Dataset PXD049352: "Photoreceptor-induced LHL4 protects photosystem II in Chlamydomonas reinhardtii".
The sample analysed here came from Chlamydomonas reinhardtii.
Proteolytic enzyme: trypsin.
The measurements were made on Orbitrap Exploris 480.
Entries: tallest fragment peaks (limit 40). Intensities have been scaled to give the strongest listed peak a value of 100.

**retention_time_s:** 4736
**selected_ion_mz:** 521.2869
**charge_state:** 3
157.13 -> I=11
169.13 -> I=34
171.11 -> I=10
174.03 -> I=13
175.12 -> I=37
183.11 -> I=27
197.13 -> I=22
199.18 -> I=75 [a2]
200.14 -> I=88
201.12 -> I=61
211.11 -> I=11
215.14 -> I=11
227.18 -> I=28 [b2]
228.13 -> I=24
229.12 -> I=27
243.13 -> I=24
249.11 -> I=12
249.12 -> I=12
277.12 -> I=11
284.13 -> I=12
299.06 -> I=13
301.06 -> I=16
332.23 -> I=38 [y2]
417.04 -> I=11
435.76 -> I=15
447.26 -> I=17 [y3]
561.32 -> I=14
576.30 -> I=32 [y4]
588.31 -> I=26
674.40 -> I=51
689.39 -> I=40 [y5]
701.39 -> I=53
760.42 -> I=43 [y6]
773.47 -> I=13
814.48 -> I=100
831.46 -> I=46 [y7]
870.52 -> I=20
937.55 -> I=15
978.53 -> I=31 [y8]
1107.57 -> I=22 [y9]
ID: LLEVEFAALEDK[Carbamidomethyl]K
Probability: 65%
Competing matches: LLEVEFAALEDKK[Carbamidomethyl], probability 5%